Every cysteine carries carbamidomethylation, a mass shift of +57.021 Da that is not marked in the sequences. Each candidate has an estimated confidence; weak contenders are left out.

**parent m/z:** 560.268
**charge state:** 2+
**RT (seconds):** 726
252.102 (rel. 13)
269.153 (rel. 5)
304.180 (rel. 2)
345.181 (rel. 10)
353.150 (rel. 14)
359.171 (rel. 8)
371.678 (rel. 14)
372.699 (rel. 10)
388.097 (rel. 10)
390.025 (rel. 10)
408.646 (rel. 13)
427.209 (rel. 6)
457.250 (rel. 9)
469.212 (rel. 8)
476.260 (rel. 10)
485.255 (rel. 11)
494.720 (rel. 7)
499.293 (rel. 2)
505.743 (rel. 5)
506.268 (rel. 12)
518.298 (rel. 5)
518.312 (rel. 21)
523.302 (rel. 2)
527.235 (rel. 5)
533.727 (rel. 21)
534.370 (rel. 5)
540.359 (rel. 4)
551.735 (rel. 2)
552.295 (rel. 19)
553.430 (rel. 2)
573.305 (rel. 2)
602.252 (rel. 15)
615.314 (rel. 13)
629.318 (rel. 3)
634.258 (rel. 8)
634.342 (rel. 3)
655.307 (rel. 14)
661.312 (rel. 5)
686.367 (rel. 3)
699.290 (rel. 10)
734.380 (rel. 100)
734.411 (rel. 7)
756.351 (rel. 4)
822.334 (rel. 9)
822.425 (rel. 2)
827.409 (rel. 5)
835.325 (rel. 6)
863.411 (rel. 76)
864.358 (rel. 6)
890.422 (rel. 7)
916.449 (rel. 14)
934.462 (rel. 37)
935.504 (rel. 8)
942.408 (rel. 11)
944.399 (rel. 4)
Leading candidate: GQAETDETLR
Chance of being right: 90%
Formula: C44H74N14O20; Calculated mass: 1118.5204 Da; Explained intensity: 30%; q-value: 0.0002; Observed mass: 1118.521 Da; Order taken from the database: G1-Q2, A3-E4, T5-D6, E7-R10
Fragment ions: 734.380 y6+ | 934.462 y8+ | 602.252 b6+ | 916.449 y8-H2O+ | 615.314 y5-H2O+ | 469.212 b5-H2O+ | 518.298 y4+

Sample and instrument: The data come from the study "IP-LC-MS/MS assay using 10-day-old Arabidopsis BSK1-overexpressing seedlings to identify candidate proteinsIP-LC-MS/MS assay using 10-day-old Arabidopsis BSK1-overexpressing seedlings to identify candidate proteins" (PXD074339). The sample comes from Arabidopsis thaliana. enzyme=trypsin. Instrument: timsTOF Pro (fragmentation by CID).